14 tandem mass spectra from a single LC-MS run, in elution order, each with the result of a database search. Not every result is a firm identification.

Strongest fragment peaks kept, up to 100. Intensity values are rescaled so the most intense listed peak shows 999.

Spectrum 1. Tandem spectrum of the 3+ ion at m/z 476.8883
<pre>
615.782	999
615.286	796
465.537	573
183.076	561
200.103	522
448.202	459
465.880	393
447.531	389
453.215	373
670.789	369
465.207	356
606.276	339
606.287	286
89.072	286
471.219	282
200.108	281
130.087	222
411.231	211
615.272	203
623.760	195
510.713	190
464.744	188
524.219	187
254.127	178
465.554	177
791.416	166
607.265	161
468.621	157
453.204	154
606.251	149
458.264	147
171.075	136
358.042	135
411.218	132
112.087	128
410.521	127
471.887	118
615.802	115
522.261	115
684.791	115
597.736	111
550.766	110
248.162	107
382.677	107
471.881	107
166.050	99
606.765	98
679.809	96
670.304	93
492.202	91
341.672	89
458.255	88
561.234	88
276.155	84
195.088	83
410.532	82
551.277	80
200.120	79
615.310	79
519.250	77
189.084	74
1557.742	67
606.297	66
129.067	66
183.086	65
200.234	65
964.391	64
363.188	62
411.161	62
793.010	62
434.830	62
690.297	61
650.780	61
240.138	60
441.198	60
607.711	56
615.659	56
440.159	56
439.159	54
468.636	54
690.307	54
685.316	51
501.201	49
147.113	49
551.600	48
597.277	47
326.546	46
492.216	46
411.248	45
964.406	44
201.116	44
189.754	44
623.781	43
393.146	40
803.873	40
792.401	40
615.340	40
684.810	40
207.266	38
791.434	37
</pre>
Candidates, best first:
#1 AQEGDHGSHVYTK | very high, 99%
Protein match: Alpha-2-macroglobulin (A2M, P01023)
Residues: 1135-1147
Measured neutral mass: 1427.643 Da
Peak assignments:
130.087  y1-NH3+
147.113  y1+
183.076  b2-NH3+
200.103  b2+
248.162  y2+
411.218  y3+
439.159  internal EGDH
453.215  y12+++
464.744  y8++
471.219  parent-NH3+++
501.201  b5+
522.261  y9++
550.766  y10++
606.276  y11-H2O++
606.765  y11-NH3++
615.286  y11++
670.304  y12-H2O++
670.789  y12-NH3++
791.416  y7+

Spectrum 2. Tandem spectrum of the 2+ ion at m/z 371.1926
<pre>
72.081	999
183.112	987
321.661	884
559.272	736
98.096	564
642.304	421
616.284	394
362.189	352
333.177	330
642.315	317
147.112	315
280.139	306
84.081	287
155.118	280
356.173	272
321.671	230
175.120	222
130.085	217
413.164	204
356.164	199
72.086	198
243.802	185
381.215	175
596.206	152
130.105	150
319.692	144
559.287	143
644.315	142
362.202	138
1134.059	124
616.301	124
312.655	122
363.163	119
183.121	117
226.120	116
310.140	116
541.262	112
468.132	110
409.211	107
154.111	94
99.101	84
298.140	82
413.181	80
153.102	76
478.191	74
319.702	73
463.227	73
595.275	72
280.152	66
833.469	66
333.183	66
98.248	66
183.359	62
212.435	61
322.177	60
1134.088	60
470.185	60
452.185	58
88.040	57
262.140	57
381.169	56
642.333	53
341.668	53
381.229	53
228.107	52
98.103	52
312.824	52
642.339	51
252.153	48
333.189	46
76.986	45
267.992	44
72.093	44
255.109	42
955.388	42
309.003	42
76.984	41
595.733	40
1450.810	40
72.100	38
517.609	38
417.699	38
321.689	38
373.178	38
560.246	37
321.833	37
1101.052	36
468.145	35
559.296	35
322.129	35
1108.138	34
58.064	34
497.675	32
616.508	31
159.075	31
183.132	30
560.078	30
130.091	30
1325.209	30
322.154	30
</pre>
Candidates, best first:
#1 [Delta:H(2)C(2)]-VGPEADK | moderate, 65%
#2 other | very low, 35%
Measured neutral mass: 740.371 Da
Peak assignments:
72.081  immonium V
84.081  immonium K-NH3
88.040  immonium D
98.096  a1+
130.085  y1-NH3+
147.112  y1+
155.118  a2+
183.112  b2+
262.140  y2+
280.139  y5++
298.140  internal PEA
333.177  y3+
362.189  parent-H2O++
381.215  a4+
409.211  b4+
413.164  internal PEAD
541.262  y5-H2O+
559.272  y5+
595.275  b6+
616.301  y6+

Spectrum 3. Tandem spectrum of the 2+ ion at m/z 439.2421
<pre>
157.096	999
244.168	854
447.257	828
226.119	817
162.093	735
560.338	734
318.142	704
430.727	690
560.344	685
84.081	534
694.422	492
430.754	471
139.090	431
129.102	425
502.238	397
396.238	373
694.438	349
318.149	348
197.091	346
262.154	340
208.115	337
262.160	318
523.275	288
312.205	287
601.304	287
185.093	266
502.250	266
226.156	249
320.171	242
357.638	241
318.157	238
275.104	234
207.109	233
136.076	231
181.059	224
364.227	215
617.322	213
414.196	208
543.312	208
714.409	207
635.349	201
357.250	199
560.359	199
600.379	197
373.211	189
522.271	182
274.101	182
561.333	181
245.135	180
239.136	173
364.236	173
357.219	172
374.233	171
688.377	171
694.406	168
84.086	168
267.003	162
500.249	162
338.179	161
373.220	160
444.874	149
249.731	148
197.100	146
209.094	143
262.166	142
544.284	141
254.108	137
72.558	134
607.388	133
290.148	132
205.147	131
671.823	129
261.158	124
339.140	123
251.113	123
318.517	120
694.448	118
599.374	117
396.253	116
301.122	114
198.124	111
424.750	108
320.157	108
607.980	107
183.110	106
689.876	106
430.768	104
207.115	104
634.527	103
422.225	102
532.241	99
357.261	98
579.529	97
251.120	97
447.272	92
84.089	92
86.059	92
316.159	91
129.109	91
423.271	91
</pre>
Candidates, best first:
#1 [Delta:H(2)C(2)]-YQISVNK | low, 45%
#2 other | low, 55%
Measured neutral mass: 876.470 Da
Peak assignments:
84.081  immonium K-NH3
129.102  y1-H2O+
136.076  immonium Y
162.093  a1+
261.158  y2+
290.148  a2+
301.122  b2-NH3+
318.142  b2+
414.196  b3-NH3+
430.727  parent-NH3++
447.257  y4+
500.249  b4-H2O+
543.312  y5-NH3+
560.338  y5+
617.322  b5+

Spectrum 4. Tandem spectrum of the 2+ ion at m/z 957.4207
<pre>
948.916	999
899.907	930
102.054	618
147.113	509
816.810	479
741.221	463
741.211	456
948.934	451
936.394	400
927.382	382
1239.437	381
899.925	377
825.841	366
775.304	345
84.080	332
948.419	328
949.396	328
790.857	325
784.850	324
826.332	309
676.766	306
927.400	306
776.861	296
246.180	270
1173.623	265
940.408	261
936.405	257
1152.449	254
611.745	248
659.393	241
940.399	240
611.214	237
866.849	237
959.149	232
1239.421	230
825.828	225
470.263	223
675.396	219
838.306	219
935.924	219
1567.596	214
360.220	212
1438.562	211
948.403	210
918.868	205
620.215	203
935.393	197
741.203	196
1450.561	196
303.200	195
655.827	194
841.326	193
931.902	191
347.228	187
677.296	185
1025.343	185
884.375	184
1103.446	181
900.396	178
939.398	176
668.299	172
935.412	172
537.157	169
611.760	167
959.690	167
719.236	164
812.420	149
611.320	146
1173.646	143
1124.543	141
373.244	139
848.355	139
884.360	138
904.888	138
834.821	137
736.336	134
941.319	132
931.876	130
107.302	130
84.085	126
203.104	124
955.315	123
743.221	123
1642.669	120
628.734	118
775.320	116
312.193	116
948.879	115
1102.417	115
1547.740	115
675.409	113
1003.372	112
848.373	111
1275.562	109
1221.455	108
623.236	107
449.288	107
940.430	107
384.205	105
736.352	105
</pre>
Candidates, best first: not identified
Measured neutral mass: 1912.827 Da

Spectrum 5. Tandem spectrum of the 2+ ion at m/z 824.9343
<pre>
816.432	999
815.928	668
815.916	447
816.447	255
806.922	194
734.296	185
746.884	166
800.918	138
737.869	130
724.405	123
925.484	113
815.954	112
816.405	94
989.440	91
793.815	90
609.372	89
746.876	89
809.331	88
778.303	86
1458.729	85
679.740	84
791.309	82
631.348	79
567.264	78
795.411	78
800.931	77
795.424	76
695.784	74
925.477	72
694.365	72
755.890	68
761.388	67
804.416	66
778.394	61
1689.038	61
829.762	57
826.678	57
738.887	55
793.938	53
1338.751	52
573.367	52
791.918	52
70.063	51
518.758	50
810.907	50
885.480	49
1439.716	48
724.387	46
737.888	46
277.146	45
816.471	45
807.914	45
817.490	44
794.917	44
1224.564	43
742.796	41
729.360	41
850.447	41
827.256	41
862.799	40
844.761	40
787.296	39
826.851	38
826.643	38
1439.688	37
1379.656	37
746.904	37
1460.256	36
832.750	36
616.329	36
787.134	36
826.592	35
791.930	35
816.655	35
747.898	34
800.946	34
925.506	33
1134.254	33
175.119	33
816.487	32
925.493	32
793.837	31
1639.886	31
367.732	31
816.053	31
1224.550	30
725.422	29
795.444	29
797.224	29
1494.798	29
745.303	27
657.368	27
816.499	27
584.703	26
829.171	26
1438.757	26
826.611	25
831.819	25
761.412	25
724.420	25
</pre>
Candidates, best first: no confident match
Measured neutral mass: 1647.854 Da

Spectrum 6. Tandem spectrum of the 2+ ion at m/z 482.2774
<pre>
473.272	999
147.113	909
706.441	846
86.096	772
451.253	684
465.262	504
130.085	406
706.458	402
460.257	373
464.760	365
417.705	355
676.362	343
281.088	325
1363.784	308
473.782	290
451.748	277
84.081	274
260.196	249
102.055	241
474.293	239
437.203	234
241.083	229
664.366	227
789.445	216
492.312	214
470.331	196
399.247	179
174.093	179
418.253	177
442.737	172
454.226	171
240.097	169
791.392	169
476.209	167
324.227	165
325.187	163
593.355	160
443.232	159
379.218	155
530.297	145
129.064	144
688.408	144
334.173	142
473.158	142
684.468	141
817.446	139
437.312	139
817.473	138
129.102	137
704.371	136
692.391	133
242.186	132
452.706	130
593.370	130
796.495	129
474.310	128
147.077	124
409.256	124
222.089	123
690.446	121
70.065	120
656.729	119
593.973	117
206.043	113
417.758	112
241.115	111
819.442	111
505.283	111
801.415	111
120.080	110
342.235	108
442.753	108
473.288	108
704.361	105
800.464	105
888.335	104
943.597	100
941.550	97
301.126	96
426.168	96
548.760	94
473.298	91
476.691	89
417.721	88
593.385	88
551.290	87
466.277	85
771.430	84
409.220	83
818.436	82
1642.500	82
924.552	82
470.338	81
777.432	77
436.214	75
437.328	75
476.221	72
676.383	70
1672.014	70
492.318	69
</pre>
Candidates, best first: none found
Measured neutral mass: 962.540 Da

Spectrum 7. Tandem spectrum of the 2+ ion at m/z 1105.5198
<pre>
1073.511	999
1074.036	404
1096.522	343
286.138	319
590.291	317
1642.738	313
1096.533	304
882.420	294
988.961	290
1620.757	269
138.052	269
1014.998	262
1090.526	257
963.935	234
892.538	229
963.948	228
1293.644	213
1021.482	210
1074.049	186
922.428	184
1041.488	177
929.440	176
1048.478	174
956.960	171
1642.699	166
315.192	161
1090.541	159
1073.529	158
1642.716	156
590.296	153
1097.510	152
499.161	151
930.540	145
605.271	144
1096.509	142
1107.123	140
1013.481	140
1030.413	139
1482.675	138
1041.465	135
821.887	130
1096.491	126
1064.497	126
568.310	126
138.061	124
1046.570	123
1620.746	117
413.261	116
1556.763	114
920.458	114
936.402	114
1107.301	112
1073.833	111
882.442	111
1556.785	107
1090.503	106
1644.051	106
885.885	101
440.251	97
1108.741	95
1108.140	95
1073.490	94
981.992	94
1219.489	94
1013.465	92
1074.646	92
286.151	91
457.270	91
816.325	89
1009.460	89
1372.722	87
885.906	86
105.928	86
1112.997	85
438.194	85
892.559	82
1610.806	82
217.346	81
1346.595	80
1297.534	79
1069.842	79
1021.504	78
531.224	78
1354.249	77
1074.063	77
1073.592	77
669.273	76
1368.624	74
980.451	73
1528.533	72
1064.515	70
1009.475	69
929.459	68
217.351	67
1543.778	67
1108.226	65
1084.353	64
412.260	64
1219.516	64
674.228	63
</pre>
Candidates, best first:
#1 SPVGVQPILNEHTFC[Carbamidomethyl]AGM[Oxidation]SK and a sodium ion in place of a proton (+21.982 Da), position not fixed by the fragments | low, 40%
#2 other | low, 60%
Measured neutral mass: 2209.025 Da
Peak assignments:
412.260  a5+
438.194  y4+
440.251  b5+
568.310  b6+
605.271  y6-CH4SO+
669.273  y6+
816.325  y7+
885.906  y15++
963.948  y17++
980.451  b18-NH3++
988.961  b18++
1013.481  y18++
1073.529  parent-CH4SO++
1096.522  parent-H2O++
1293.644  b12+
1642.738  y14+

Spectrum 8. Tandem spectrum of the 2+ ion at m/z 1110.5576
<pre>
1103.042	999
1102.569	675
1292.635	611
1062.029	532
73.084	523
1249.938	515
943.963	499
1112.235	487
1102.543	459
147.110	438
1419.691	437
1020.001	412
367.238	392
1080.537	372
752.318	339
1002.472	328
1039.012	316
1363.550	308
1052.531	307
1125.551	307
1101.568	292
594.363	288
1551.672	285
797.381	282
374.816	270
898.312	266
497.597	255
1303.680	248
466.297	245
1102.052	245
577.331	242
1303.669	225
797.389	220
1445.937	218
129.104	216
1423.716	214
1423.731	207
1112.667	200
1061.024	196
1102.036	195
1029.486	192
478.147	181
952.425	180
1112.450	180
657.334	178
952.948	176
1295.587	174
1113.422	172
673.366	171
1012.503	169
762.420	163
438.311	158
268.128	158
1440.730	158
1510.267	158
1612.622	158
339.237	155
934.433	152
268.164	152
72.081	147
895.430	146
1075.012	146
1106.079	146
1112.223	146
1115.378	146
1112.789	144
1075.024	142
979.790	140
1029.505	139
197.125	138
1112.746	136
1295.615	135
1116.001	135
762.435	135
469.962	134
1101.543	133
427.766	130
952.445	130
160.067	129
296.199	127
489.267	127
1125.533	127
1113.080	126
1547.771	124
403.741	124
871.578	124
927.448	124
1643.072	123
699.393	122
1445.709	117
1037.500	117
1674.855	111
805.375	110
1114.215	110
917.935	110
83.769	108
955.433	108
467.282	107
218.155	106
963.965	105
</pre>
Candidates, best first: no reliable match
Measured neutral mass: 2219.101 Da

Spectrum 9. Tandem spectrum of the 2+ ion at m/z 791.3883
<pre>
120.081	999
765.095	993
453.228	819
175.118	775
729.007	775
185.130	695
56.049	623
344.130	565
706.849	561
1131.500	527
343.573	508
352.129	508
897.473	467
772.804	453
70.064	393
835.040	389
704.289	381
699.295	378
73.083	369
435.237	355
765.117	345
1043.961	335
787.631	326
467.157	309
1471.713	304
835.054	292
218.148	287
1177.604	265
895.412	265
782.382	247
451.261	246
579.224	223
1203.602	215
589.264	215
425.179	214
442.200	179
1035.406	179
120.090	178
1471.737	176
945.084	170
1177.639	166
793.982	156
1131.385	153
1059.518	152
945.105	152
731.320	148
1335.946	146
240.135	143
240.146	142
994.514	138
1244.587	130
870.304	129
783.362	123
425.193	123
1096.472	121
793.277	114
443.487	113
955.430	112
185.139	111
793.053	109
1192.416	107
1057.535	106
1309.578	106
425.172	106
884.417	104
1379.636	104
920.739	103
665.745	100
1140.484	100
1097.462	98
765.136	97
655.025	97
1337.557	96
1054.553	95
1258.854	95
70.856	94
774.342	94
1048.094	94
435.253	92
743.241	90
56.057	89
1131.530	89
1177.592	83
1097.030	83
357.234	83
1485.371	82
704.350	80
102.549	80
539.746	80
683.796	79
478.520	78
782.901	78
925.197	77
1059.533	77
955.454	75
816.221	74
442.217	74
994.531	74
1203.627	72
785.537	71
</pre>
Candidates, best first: unassigned
Measured neutral mass: 1580.762 Da

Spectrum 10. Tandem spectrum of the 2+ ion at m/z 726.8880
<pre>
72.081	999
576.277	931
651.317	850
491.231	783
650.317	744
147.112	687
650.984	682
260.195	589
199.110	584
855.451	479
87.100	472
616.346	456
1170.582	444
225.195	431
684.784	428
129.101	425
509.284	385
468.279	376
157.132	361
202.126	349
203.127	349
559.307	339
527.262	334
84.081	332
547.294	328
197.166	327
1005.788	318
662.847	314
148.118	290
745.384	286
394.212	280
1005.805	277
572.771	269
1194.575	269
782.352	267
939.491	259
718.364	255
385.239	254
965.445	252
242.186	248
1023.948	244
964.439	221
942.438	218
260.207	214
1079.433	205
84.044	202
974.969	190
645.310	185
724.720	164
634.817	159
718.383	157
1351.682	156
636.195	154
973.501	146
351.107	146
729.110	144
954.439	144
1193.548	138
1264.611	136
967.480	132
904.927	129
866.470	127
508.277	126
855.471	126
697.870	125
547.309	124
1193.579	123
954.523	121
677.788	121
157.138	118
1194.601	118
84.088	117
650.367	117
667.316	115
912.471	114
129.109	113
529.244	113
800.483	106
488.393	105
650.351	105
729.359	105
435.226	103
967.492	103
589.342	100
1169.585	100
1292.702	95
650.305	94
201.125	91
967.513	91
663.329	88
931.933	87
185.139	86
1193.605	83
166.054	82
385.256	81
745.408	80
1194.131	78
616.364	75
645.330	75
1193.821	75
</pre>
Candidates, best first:
#1 ALVEQGFTVPEIK with a sodium ion in place of a proton (+21.982 Da); the site is not settled | moderate, 70%
#2 other | very low, 30%
Measured neutral mass: 1451.761 Da
Peak assignments:
72.081  immonium V
84.044  immonium E-H2O
84.081  immonium K-NH3
129.101  y1-H2O+
147.112  y1+
157.132  a2+
242.186  y2-H2O+
260.195  y2+
508.277  y4+
576.277  y10-H2O++
589.342  y5-H2O+
634.817  y11++
718.383  parent-NH3++
745.384  b7+
855.451  y7+
912.471  y8+
1169.585  y10+
1193.579  b11+

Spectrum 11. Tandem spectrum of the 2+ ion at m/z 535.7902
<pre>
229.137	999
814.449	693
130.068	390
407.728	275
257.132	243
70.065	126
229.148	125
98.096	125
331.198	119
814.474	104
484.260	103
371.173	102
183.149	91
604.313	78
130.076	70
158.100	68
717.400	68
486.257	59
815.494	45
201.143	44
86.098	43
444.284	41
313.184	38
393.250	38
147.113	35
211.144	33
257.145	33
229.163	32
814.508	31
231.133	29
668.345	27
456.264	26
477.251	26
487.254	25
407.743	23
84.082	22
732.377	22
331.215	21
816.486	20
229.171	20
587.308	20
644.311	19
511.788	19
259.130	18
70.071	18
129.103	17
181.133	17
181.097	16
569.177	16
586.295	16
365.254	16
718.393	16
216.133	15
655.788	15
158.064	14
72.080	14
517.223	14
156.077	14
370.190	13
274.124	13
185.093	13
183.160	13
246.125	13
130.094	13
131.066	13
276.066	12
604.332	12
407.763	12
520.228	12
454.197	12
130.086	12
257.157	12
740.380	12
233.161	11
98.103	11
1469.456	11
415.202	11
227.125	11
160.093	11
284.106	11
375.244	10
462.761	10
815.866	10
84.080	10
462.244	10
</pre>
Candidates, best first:
#1 [Delta:H(2)C(2)]-VMPIC[Carbamidomethyl]LPSK | low, 60%
#2 other | low, 40%
Measured neutral mass: 1069.566 Da
Peak assignments:
70.065  immonium P
72.080  immonium V
84.082  immonium K-NH3
86.098  immonium L/I
98.096  a1+
129.103  y1-H2O+
130.086  y1-NH3+
147.113  y1+
183.149  internal PI-CO
185.093  internal PS
211.144  internal PI
216.133  y2-H2O+
229.137  a2+
246.125  internal IC[Carbamidomethyl]-CO
257.132  b2+
274.124  internal IC[Carbamidomethyl]
313.184  y3-H2O+
331.198  y3+
371.173  internal PIC[Carbamidomethyl]
407.728  y7++
444.284  y4+
484.260  internal PIC[Carbamidomethyl]L
586.295  y5-H2O+
604.313  y5+
668.345  internal PIC[Carbamidomethyl]LPS
717.400  y6+
740.380  b6+
814.449  y7+

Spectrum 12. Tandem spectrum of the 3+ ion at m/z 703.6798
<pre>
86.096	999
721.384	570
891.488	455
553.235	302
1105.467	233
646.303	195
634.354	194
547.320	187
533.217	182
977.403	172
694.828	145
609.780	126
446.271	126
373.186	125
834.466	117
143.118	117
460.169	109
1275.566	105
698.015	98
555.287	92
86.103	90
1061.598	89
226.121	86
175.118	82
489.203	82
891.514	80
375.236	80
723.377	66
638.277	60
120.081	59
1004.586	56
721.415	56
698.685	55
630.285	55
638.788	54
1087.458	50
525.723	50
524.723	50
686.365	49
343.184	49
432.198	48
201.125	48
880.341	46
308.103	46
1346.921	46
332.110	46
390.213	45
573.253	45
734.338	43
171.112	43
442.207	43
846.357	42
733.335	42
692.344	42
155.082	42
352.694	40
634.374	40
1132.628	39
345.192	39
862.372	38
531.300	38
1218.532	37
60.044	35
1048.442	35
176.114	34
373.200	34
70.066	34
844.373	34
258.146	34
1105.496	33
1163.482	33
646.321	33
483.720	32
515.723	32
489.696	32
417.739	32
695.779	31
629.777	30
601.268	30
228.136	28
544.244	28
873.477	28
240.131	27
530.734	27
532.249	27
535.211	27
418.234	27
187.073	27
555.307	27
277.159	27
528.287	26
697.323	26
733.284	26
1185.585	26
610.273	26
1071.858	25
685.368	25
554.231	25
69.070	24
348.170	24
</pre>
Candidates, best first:
#1 [Delta:H(2)C(2)]-AGAFC[Carbamidomethyl]LSEDAGLGISSTASLR | moderate, 80%
#2 other | very low, 20%
Measured neutral mass: 2108.018 Da
Peak assignments:
60.044  immonium S
70.066  a1+
86.096  immonium L/I
120.081  immonium F
143.118  internal GL-CO
155.082  b2+
171.112  internal GL
175.118  y1+
187.073  internal DA
201.125  internal LS
226.121  b3+
228.136  internal GLG
258.146  internal GIS
332.110  internal SED
345.192  a4+
373.186  b4+
375.236  y3+
417.739  y8++
446.271  y4+
531.300  y11++
533.217  b5+
547.320  y5+
634.354  y6+
646.303  b6+
698.015  parent-NH3+++
721.384  y7+
733.335  b7+
834.466  y8+
844.373  b8-H2O+
862.372  b8+
873.477  y9-H2O+
891.488  y9+
977.403  b9+
1004.586  y10+
1048.442  b10+
1061.598  y11+
1087.458  b11-H2O+
1105.467  b11+
1132.628  y12+
1218.532  b12+
1275.566  b13+

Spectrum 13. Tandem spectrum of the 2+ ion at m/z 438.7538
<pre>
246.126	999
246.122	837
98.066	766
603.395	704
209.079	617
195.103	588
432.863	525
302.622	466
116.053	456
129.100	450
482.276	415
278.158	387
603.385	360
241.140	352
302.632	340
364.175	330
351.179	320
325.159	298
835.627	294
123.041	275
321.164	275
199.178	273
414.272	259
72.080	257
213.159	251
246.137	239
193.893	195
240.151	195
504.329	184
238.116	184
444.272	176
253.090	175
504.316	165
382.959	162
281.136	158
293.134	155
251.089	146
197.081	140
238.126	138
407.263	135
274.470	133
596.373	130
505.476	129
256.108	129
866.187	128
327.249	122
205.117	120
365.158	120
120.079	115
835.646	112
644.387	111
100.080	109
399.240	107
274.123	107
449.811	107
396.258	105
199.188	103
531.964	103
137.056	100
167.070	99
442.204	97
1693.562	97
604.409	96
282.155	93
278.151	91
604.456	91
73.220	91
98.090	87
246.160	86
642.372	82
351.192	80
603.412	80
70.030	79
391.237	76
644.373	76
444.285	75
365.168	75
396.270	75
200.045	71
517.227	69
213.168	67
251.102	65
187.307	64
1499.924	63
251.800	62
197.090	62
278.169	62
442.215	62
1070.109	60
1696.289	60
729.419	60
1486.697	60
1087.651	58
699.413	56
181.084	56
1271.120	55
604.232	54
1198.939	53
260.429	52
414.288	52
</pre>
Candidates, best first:
#1 SWVLLMK | low, 45%
#2 other | low, 55%
Measured neutral mass: 875.493 Da
Peak assignments:
72.080  immonium V
129.100  y1-H2O+
246.122  a2+
256.108  b2-H2O+
274.123  b2+
278.151  y2+
391.237  y3+
504.316  y4+
603.385  y5+

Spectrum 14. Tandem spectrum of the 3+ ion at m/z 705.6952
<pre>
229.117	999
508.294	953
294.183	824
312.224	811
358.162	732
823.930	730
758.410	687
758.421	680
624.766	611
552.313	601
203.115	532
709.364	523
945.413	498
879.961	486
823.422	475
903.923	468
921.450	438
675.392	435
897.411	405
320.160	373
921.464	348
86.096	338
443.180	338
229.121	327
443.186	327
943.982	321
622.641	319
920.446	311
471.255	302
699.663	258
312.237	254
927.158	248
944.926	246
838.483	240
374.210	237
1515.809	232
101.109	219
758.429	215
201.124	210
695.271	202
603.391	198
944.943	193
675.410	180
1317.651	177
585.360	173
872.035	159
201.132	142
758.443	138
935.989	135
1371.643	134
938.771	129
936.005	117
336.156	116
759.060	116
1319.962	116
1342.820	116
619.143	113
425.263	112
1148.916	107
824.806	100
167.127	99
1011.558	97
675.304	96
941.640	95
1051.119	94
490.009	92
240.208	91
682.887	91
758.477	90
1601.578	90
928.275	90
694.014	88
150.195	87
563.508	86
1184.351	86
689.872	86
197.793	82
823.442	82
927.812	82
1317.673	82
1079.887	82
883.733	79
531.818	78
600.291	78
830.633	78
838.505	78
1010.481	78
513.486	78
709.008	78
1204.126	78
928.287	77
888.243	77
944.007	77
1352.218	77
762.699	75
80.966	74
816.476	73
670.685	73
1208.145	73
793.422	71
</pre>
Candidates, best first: not identified
Measured neutral mass: 2114.064 Da

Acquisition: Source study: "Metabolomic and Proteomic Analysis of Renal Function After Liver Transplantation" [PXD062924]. The analysed material came from Homo sapiens. Sample details: run type: pooled QC; method: iterative MS/MS, 8 µl injection, HSA/immunoglobulin depleted. The proteins had been digested by trypsin. These are CID spectra.